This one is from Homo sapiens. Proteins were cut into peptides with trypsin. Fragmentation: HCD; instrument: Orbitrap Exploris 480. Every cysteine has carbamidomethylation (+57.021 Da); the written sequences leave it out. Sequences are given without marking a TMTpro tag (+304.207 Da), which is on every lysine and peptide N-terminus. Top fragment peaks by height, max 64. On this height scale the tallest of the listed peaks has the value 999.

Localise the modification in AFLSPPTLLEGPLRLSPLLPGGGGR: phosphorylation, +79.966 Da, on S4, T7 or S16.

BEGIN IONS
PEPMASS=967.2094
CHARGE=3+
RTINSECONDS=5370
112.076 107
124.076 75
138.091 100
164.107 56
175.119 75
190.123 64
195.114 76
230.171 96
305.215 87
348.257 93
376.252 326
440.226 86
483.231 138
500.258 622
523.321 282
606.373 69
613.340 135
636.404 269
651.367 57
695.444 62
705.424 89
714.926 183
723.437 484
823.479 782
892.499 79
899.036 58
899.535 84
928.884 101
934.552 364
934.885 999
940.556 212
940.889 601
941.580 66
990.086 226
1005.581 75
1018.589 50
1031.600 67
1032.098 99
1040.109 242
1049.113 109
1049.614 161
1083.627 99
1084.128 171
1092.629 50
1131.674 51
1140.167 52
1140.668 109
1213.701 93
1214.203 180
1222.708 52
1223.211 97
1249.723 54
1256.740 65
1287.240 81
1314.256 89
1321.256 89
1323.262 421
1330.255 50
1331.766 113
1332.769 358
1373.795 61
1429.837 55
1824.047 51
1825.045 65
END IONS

The modification is placed on S16, which gives AFLSPPTLLEGPLRLS(ph)PLLPGGGGR. Putting the modification on S16 matches b14^2 at 899.036, b8 at 1131.674 and b10 at 1373.795; putting it on T7 does not. It is S16, and not S4, that fits b4 at 723.437, b14^2 at 899.036 and b10 at 1373.795.

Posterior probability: 99%
Fragment annotation: precursor-H3PO4^3 isotope = 934.885, y9 = 823.479, y6 = 500.258, b4 = 723.437, precursor-H3PO4^3 = 934.552, b1 = 376.252, b2 = 523.321, b3 = 636.404, y21-H3PO4^2 = 1040.109, b16-H3PO4^2 = 990.086, y15-H3PO4^2 = 714.926, y24-H3PO4^2 isotope = 1214.203, y22-H3PO4^2 isotope = 1084.128, y6-NH3 = 483.231, y7 = 613.340, y23-H3PO4^2 isotope = 1140.668, y22-H3PO4^2 = 1083.627, y24-H3PO4^2 = 1213.701, a1 = 348.257, b4-H2O = 705.424, b24-H3PO4^2 = 1314.256, whole tag = 305.215, b6-H2O = 899.535, y10-H3PO4 = 892.499, internal-PP = 195.114, y1 = 175.119, y11-H3PO4 = 1005.581, a4 = 695.444, b10 = 1373.795, b14^2 = 899.036, y23-H3PO4^2 = 1140.167, b8 = 1131.674, b7 = 1018.589